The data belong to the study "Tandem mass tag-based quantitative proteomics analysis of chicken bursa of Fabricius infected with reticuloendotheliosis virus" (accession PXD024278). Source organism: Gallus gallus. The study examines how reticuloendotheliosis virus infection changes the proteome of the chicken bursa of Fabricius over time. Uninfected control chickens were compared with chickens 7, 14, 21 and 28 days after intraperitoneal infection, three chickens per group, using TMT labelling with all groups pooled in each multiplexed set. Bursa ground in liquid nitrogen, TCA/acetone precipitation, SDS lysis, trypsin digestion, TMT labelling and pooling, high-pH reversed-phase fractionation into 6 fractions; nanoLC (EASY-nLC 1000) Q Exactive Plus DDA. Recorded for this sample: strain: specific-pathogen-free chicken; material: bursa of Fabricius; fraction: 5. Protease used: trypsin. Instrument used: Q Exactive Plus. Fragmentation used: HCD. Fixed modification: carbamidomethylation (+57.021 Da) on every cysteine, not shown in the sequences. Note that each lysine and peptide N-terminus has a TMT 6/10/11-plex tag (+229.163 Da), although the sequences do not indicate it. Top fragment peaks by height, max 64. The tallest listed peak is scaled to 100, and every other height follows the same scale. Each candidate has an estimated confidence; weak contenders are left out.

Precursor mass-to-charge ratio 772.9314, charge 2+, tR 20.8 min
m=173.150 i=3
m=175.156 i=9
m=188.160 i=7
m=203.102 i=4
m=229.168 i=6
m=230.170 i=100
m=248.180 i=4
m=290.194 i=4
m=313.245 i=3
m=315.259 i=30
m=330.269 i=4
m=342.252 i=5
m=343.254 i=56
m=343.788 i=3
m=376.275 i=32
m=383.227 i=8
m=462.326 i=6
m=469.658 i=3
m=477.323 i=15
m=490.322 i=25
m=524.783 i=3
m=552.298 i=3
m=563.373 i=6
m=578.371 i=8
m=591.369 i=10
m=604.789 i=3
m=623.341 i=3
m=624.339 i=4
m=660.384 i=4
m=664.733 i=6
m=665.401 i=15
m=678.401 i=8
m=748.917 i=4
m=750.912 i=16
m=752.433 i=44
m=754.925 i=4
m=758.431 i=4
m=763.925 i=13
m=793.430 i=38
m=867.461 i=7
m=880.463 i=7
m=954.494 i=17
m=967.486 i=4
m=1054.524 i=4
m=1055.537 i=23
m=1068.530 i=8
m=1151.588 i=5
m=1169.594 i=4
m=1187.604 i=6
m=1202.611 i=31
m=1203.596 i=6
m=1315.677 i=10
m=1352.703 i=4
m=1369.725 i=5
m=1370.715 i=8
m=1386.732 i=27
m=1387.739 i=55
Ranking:
* LFTSDSSTTK (confident)
PTMs: only the fixed ones
Chemical formula: C62[13C]8H115N13[15N]2O23
Calculated mass: 1543.8499 Da
Precursor mass error: -1.1 ppm
Explained intensity: 68%
Cleavages seen: 9 of 9
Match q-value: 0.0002
Stretches of unproven order: none
Marked peaks:
int TT	203.102
cleaved tag	230.170
a1+	315.259
b1+	343.254
y1+	376.275
a2+	462.326
y2+	477.323
b2+	490.322
a3+	563.373
y3+	578.371
b3+	591.369
b4-H2O+	660.384
y4+	665.401
b4+	678.401
y5+	752.433
p-H2O++	763.925
b5+	793.430
y6+	867.461
b6+	880.463
y7+	954.494
b7+	967.486
y8+	1055.537
b8+	1068.530
b9+	1169.594
y9+	1202.611